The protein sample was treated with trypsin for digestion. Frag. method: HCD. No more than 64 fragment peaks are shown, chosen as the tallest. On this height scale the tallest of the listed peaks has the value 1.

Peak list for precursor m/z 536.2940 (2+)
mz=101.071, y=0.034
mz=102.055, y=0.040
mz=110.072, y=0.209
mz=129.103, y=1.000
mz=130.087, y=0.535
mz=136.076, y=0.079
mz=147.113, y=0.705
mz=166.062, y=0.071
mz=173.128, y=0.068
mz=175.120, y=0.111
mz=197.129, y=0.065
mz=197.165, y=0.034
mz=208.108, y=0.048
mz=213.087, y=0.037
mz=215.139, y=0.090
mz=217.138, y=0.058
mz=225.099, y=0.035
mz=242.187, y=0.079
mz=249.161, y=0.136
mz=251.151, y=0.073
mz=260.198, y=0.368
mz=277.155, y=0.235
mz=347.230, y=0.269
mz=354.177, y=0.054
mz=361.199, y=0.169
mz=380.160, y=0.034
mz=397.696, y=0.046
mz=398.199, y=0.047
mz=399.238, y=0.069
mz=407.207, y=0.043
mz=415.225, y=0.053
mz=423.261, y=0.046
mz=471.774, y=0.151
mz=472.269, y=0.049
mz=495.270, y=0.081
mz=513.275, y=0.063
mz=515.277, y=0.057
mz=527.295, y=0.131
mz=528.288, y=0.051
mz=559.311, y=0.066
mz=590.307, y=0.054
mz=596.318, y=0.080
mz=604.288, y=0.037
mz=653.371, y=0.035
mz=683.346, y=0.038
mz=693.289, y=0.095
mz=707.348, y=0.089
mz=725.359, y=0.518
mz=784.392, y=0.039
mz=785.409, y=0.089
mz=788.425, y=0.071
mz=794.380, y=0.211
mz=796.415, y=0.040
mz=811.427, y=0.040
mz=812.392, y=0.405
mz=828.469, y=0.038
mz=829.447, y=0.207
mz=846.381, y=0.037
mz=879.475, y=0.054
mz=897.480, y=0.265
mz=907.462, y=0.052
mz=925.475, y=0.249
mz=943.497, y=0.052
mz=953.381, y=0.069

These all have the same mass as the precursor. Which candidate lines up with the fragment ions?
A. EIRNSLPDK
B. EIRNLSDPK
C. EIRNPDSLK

EIRNPDSLK (C).

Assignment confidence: 0.99
Assignments: 147.113 is y1, 260.198 is y2, 347.230 is y3, 559.311 is y5, 829.447 is y7, 471.774 is y8^2+, 399.238 is b3, 513.275 is b4, 725.359 is b6, 812.392 is b7, 925.475 is b8, 129.103 is y1-H2O, 130.087 is y1-NH3, 242.187 is y2-H2O, 495.270 is b4-H2O, 707.348 is b6-H2O, 354.177 is b6-H2O^2+, 794.380 is b7-H2O, 397.696 is b7-H2O^2+, 907.462 is b8-H2O, 102.055 is a1, 215.139 is a2, 784.392 is a7, 897.480 is a8, 213.087 is PD internal, 398.199 is b7-H2O^2+ 13C